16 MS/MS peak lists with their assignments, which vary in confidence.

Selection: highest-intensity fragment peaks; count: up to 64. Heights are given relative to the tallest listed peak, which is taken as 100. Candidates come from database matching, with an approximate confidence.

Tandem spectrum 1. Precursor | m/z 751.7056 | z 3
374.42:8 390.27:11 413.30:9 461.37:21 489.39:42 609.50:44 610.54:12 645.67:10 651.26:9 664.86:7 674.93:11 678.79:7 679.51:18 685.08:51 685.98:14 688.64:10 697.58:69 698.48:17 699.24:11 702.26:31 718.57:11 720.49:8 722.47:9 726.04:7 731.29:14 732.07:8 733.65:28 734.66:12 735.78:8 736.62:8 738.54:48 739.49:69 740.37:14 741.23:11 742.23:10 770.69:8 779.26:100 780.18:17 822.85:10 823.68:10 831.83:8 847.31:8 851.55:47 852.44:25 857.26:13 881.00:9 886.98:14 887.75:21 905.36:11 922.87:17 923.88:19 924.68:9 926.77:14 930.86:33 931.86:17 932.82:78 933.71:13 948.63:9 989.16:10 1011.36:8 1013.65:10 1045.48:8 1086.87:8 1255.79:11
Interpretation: FELPPLPYEMNALEPFMSK (high, 90%)
Calculated monoisotopic mass: 2252.0898 Da
Intensity explained: 42%
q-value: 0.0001
Labelled peaks:
609.50: y5
738.54: y6
851.55: y7
779.26: y13^2
932.82: y16^2
989.16: y17^2
390.27: b3
697.58: b6
702.26: b12^2
720.49: y6-H2O
679.51: b6-H2O
610.54: y5 isotope
698.48: b6 isotope
852.44: y7 isotope

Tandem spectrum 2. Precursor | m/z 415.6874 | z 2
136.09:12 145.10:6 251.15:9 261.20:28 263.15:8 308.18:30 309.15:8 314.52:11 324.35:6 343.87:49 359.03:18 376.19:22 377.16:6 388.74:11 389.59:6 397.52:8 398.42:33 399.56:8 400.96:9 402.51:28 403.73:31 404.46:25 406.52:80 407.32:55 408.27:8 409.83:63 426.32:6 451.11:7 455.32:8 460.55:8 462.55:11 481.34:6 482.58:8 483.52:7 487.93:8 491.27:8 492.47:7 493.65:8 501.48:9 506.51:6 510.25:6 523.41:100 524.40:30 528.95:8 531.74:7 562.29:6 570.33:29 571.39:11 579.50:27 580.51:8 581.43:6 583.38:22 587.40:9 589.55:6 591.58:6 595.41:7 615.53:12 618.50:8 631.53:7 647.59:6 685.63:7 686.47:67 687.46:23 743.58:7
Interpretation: SGYFDNK (very high, 99%)
Calculated monoisotopic mass: 829.3606 Da
Intensity explained: 45%
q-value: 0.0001
Source protein: phosphoglycerate mutase (2,3-diphosphoglycerate-independent) (SELMODRAFT_98756, D8RPK5)
Labelled peaks:
261.20: y2
376.19: y3
523.41: y4
686.47: y5
343.87: y5^2
145.10: b2
308.18: b3
455.32: b4
570.33: b5
406.52: parent-H2O^2
136.09: Imm-Y
377.16: y3 isotope
524.40: y4 isotope
571.39: b5 isotope
687.46: y5 isotope

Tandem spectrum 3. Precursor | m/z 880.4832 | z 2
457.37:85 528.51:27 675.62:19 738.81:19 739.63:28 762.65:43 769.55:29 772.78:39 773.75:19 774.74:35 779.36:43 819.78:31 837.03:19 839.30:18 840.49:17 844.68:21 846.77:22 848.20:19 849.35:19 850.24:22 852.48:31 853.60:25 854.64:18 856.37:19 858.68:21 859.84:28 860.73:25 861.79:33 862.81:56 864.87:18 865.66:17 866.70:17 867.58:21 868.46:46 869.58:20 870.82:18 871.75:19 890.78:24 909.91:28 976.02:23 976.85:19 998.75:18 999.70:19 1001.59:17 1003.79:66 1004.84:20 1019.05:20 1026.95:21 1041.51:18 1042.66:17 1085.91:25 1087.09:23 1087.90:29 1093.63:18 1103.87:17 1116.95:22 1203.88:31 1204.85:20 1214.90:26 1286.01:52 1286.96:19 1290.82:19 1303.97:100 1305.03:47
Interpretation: VLESGASILQSFAPVNK (very high, 99%)
Calculated monoisotopic mass: 1758.9516 Da
Intensity explained: 37%
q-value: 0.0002
Labelled peaks:
457.37: y4
528.51: y5
675.62: y6
762.65: y7
890.78: y8
1003.79: y9
1116.95: y10
1203.88: y11
774.74: y15^2
998.75: b10
1085.91: b11
1303.97: b13
739.63: b8-H2O
1214.90: b12-H2O
871.75: parent-H2O^2
1004.84: y9 isotope
1204.85: y11 isotope
1305.03: b13 isotope

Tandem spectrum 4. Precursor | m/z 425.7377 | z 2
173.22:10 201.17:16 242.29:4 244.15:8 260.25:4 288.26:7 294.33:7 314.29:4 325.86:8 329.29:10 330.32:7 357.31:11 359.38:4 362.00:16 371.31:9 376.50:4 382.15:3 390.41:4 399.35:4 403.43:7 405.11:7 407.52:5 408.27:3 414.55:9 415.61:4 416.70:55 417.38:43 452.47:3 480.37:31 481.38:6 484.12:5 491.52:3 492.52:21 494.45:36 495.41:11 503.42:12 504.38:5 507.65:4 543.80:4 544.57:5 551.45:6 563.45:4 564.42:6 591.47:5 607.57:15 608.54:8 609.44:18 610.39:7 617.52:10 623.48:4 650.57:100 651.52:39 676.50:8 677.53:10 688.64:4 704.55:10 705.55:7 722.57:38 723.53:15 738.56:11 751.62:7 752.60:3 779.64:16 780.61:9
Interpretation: AGDLAYLK (very high, 99%)
Calculated monoisotopic mass: 849.4596 Da
Intensity explained: 37%
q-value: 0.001
Source protein: Uncharacterized protein (SELMODRAFT_126117, D8SVT2)
Labelled peaks:
260.25: y2
494.45: y4
607.57: y5
722.57: y6
362.00: y6^2
779.64: y7
390.41: y7^2
244.15: b3
357.31: b4
591.47: b6
704.55: b7
242.29: y2-H2O
329.29: a4
563.45: a6
676.50: a7
416.70: parent-H2O^2
495.41: y4 isotope
608.54: y5 isotope
723.53: y6 isotope
780.61: y7 isotope

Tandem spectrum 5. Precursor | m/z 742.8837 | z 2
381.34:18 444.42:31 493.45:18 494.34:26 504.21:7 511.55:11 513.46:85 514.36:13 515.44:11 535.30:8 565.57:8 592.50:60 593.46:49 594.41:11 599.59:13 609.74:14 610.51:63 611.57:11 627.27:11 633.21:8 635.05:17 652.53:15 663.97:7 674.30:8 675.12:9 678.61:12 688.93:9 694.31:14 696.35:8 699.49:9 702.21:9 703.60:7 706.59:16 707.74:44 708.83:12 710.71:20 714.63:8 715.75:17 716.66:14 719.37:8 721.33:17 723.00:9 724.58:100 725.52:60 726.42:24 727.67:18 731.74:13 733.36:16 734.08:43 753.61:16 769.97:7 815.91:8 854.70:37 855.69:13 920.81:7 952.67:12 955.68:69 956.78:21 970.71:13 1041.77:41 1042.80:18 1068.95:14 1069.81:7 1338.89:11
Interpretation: TGEELTTTHAPSLK (very high, 99%)
Calculated monoisotopic mass: 1483.7518 Da
Intensity explained: 29%
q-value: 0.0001
Labelled peaks:
444.42: y4
515.44: y5
652.53: y6
753.61: y7
854.70: y8
955.68: y9
599.59: y11^2
663.97: y12^2
970.71: b9
1041.77: b10
1338.89: b13
714.63: b7-H2O
952.67: b9-H2O
734.08: parent-H2O^2
855.69: y8 isotope
956.78: y9 isotope
1042.80: b10 isotope

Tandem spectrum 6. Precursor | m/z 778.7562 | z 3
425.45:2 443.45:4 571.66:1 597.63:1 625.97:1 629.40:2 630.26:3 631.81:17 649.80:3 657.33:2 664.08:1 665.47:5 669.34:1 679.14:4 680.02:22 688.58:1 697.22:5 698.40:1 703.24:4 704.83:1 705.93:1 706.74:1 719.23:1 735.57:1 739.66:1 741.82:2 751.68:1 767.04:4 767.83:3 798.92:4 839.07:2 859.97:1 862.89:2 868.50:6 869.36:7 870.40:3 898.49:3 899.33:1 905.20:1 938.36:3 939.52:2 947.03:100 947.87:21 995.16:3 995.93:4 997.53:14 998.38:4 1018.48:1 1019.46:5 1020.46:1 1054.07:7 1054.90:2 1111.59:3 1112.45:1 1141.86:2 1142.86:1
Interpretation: IDLTPAQNALRPLQDAANSVAR (high, 90%)
Calculated monoisotopic mass: 2333.2452 Da
Intensity explained: 8%
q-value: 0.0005
Source protein: Plastid lipid-associated protein/fibrillin conserved domain-containing protein (SELMODRAFT_156313, D8SL39)
Labelled peaks:
631.81: y18^3
1019.46: b10-H2O
1020.46: b10-H2O isotope

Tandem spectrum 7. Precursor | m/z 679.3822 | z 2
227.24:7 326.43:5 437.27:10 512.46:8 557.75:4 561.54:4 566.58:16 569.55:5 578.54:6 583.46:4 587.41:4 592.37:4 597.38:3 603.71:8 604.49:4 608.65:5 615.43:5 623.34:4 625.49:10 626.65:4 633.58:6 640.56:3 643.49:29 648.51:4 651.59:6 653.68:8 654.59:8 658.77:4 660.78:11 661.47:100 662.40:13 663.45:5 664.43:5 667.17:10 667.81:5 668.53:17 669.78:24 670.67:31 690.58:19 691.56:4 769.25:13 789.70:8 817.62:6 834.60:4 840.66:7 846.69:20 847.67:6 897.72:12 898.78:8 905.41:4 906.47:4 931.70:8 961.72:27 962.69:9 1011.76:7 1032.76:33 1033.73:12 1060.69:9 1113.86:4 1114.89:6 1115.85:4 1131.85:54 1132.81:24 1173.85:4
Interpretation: IIVADGVEDVTVK (very high, 99%)
Calculated monoisotopic mass: 1356.7500 Da
Intensity explained: 45%
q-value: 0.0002
Source protein: Protein-serine/threonine kinase (SELMODRAFT_108744, D8RGP6)
Labelled peaks:
561.54: y5
690.58: y6
789.70: y7
846.69: y8
961.72: y9
1032.76: y10
1131.85: y11
566.58: y11^2
227.24: b2
326.43: b3
512.46: b5
569.55: b6
668.53: b7
1011.76: b10
1113.86: y11-H2O
640.56: a7
670.67: parent-H2O^2
691.56: y6 isotope
847.67: y8 isotope
962.69: y9 isotope
1033.73: y10 isotope
1132.81: y11 isotope

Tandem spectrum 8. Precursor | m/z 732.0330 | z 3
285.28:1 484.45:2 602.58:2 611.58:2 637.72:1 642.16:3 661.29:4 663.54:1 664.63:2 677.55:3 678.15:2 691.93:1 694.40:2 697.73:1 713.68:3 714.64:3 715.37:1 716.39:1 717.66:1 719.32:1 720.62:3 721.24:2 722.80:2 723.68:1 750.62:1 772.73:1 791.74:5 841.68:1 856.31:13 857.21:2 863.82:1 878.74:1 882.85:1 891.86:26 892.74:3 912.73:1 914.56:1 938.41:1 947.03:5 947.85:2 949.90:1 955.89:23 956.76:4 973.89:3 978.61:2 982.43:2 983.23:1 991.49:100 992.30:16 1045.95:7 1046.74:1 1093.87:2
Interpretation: NVAQAEEVATQIQSLHGQDR (high, 90%)
Calculated monoisotopic mass: 2193.0774 Da
Intensity explained: 63%
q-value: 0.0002
Source protein: Uncharacterized protein (SELMODRAFT_179919, D8SI67)
Labelled peaks:
642.16: y11^2
677.55: y12^2
856.31: y15^2
891.86: y16^2
955.89: y17^2
991.49: y18^2
661.29: y18^3

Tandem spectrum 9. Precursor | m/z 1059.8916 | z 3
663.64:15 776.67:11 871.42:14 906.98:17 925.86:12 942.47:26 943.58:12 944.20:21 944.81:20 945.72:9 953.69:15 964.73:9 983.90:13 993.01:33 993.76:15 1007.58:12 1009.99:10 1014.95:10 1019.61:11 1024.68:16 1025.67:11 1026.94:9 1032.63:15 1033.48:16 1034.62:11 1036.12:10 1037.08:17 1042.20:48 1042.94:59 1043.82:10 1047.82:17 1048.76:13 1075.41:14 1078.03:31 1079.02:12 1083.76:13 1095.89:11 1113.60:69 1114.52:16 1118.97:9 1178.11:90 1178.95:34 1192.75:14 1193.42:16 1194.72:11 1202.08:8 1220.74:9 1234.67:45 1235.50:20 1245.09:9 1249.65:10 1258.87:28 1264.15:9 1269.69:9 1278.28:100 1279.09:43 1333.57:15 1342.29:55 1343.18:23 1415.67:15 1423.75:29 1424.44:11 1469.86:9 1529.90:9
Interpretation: MSNYQSLEAAVTAAAEFLNAAVKPVLVAGNK (high, 90%)
Calculated monoisotopic mass: 3176.6540 Da
Intensity explained: 28%
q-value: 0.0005
Labelled peaks:
1024.68: y10
906.98: y18^2
993.01: y20^2
1113.60: y23^2
1178.11: y24^2
1234.67: y25^2
1423.75: y28^2
1194.72: b11
1042.20: b20^2 or y21^2
1025.67: y10 isotope

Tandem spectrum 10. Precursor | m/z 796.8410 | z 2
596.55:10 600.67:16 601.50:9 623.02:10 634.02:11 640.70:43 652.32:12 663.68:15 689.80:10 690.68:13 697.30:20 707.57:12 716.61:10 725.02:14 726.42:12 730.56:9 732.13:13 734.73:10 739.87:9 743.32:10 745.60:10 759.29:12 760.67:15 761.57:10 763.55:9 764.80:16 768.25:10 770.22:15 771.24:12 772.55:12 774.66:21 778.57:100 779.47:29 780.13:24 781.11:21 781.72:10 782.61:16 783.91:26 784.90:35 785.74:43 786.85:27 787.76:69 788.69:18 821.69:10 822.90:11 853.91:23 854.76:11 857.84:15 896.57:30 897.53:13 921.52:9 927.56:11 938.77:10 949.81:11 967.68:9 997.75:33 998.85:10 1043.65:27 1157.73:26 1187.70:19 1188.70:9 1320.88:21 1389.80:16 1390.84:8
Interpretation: SGQYNFDEM[Oxidation]VAMGK (high, 85%); SGQYNFDEMVAM[Oxidation]GK (very low, 15%)
These differ only in where the modification sits.
Calculated monoisotopic mass: 1591.6647 Da
Intensity explained: 25%
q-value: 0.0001
Source protein: Porphobilinogen deaminase, chloroplastic (SELMODRAFT_447969, D8T3U1)
Labelled peaks, taking the likeliest candidate:
781.72: y7
896.57: y8
1043.65: y9
1157.73: y10
1320.88: y11
725.02: y12^2
697.30: b6
1187.70: b10
1389.80: b12
763.55: y7-H2O
787.76: parent-H2O^2
897.53: y8 isotope
1188.70: b10 isotope
1390.84: b12 isotope

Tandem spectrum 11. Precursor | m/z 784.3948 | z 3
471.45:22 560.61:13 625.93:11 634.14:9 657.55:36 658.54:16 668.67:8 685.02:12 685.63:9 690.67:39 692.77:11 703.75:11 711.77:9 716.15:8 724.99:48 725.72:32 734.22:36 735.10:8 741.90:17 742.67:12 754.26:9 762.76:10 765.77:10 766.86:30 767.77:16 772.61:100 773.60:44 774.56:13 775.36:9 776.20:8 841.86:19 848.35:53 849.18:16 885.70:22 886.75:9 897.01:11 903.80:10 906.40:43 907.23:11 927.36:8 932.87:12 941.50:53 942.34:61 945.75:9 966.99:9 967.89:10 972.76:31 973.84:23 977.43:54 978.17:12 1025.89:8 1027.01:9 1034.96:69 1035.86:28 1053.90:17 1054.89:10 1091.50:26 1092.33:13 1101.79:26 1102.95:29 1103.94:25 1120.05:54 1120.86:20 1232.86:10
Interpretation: IGLDAAEAQHLMESLDWPGAVK (moderate, 65%); LGLDAAEAQHLMESLDWPGAVK (very low, 30%)
I/L variants: identical fragment masses.
Labelled peaks, taking the likeliest candidate:
471.45: y5
657.55: y6
772.61: y7
885.70: y8
972.76: y9
1101.79: y10
1232.86: y11
841.86: y15^2
906.40: y16^2
977.43: y18^2
1034.96: y19^2
1091.50: y20^2
1120.05: y21^2
560.61: b11^2
625.93: b12^2
690.67: b13^2
734.22: b14^2
848.35: b16^2
1053.90: b20^2
724.99: b14-H2O^2
658.54: y6 isotope
773.60: y7 isotope
886.75: y8 isotope
973.84: y9 isotope

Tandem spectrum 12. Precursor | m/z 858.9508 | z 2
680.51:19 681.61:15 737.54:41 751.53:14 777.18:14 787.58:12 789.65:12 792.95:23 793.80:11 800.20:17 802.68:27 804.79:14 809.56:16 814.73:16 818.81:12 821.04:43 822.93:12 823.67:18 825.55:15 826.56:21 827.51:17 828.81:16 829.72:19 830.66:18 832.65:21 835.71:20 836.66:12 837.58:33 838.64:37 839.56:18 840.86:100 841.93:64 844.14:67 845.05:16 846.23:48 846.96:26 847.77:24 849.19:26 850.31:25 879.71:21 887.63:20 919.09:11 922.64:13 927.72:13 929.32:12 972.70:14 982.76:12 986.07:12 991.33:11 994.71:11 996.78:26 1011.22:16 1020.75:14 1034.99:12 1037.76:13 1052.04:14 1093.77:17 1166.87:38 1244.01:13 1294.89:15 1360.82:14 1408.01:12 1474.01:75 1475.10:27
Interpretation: IPVISNVDAQPHSDPK (very high, 99%)
Calculated monoisotopic mass: 1715.8842 Da
Intensity explained: 24%
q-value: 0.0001
Labelled peaks:
680.51: y6
879.71: y8
994.71: y9
1093.77: y10
1294.89: y12
1408.01: y13
802.68: y15^2
838.64: b8
1037.76: b10
1474.01: b14
737.54: b14^2
1020.75: b10-NH3
839.56: b8 isotope
1475.10: b14 isotope

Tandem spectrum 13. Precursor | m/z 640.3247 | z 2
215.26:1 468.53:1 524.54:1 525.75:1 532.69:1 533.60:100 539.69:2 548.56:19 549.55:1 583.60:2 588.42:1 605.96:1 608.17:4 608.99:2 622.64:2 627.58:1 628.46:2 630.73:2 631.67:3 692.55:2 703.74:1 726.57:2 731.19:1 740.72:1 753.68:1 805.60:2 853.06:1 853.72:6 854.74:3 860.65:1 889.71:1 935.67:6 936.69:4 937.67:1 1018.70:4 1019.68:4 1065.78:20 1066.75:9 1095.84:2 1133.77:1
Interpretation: TLPYLDTAEEK (high, 95%)
Calculated monoisotopic mass: 1278.6343 Da
Intensity explained: 60%
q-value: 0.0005
Labelled peaks:
1065.78: y9
533.60: y9^2
631.67: parent-H2O^2
1066.75: y9 isotope

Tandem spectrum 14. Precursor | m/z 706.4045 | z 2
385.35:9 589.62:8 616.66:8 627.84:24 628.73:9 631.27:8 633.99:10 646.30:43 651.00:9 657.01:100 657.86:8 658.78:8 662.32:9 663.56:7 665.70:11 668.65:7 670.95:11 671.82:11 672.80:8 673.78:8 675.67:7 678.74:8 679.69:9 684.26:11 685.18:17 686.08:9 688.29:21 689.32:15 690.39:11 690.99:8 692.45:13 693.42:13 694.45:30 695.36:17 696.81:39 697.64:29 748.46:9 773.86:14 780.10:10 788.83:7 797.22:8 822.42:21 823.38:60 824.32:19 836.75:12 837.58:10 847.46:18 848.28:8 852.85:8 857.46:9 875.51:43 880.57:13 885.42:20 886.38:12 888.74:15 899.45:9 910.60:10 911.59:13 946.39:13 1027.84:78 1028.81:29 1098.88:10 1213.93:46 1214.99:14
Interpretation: VVDAPEVLTVIEK (high, 90%)
Calculated monoisotopic mass: 1410.7970 Da
Intensity explained: 35%
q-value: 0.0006
Labelled peaks:
589.62: y5
1027.84: y9
1098.88: y10
1213.93: y11
657.01: y12^2
385.35: b4
823.38: b8
692.45: b7-H2O
824.32: b8 isotope
1028.81: y9 isotope
1214.99: y11 isotope

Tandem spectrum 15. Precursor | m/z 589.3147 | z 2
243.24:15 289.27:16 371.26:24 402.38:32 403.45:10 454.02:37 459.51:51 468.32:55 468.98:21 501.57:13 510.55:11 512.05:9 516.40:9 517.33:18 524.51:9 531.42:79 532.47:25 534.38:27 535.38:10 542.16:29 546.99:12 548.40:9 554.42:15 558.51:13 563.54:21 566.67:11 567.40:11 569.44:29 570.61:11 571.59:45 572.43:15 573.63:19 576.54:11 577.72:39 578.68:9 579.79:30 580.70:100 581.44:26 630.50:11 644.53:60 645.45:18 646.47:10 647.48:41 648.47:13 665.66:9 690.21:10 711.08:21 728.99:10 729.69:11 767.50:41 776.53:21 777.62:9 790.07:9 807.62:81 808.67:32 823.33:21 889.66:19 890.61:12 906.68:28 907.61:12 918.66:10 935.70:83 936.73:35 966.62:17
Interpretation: LEQYIELNR (very high, 99%)
Calculated monoisotopic mass: 1176.6139 Da
Intensity explained: 54%
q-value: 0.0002
Source protein: Biogenesis factor required for ATP synthase 1-like C-terminal domain-containing protein (SELMODRAFT_85565, D8R677)
Labelled peaks:
289.27: y2
402.38: y3
531.42: y4
644.53: y5
807.62: y6
935.70: y7
468.32: y7^2
243.24: b2
371.26: b3
534.38: b4
647.48: b5
776.53: b6
889.66: b7
516.40: b4-H2O
517.33: b4-NH3
580.70: parent-H2O^2
403.45: y3 isotope
532.47: y4 isotope
535.38: b4 isotope
645.45: y5 isotope
648.47: b5 isotope
777.62: b6 isotope
808.67: y6 isotope
890.61: b7 isotope
936.73: y7 isotope

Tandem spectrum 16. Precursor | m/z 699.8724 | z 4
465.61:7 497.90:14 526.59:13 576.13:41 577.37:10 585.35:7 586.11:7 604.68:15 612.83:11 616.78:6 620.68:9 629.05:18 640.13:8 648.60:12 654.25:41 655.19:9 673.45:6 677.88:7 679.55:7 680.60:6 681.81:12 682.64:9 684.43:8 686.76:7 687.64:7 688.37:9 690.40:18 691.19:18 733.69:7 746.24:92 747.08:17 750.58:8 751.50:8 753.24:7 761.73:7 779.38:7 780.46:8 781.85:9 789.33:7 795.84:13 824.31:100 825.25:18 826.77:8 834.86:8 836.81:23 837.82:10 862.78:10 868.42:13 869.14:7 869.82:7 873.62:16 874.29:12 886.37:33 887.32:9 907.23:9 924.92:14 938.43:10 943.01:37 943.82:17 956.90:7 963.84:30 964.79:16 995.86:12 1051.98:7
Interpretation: KPAHLFLDEVGVPYDELEHYVVVK (high, 90%)
Calculated monoisotopic mass: 2795.4534 Da
Intensity explained: 35%
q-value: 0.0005
Source protein: Thiamine thiazole synthase, chloroplastic (THI1, D8TFQ8)
Labelled peaks:
746.24: y12^2
824.31: y14^2
938.43: y16^2
995.86: y17^2
1051.98: y18^2
576.13: b10^2
654.25: b12^2
604.68: b11^2 or b16^3
873.62: y7 or y15^2

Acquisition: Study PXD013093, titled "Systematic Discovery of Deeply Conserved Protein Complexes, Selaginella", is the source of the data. Species of origin: Selaginella moellendorffii. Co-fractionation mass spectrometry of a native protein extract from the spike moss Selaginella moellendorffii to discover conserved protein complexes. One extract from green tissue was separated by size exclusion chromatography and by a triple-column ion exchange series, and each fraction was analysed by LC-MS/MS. Peptides were produced with trypsin as the protease. Measured on Orbitrap Fusion Lumos. Expect fragment mass errors of up to 0.5 m/z.